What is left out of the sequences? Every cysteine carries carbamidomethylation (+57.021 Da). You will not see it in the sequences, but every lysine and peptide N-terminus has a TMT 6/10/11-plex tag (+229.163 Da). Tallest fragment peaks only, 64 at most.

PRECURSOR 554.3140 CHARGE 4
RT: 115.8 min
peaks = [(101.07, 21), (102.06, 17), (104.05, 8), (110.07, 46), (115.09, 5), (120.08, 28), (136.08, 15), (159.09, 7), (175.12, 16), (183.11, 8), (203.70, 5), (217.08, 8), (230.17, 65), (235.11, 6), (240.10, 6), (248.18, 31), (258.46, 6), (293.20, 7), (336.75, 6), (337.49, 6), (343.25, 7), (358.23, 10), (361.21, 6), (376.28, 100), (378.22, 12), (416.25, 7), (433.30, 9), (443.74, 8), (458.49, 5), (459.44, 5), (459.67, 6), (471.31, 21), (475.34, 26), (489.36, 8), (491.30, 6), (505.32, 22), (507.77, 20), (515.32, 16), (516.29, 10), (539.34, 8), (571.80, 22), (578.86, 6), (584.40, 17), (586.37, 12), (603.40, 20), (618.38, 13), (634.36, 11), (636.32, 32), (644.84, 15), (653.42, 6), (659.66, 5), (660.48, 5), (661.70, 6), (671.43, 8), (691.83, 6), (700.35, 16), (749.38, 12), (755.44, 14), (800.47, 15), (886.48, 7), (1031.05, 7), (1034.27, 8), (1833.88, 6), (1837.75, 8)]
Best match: FLQHMQQEQIVQVK
ID confidence: 90%
Molecular formula: C94[13C]8H166N24[15N]2O26S
Explained intensity: 55%
Cleavages seen: 10 of 13
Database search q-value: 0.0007
Protein: Eukaryotic translation initiation factor 2D (Eif2d, Q61211)
Residues: 307-320
Neutral mass: 2213.227 Da
Residues the ladder does not order: F1-Q3, I10-V11
Labelled peaks:
376.28	y1
475.34	y2
603.40	y3
618.38	b3
755.44	b4
378.22	b4++
886.48	b5
443.74	b5++
507.77	b6++
571.80	b7++
636.32	b8++
700.35	b9++
586.37	y3-NH3
691.83	b9-NH3++
101.07	immonium Q
102.06	immonium E
104.05	immonium M
110.07	immonium H
120.08	immonium F
230.17	whole tag
Likely interfering peptide: QLLSELDEEK/3 at m/z 554.65, with b2 471.31, y2 505.32, b3 584.40, y3 634.36, b4 671.43, y4 749.38, b5 800.47

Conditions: Species sampled: Mus musculus. Recorded for this sample: material: primary lung fibroblasts; tmt channels: control, hypoosmotic, hyperosmotic, low temperature, high temperature (duplicates) mixed in one run. The sample was digested using trypsin. Spectra were acquired by HCD fragmentation; the instrument was Q Exactive.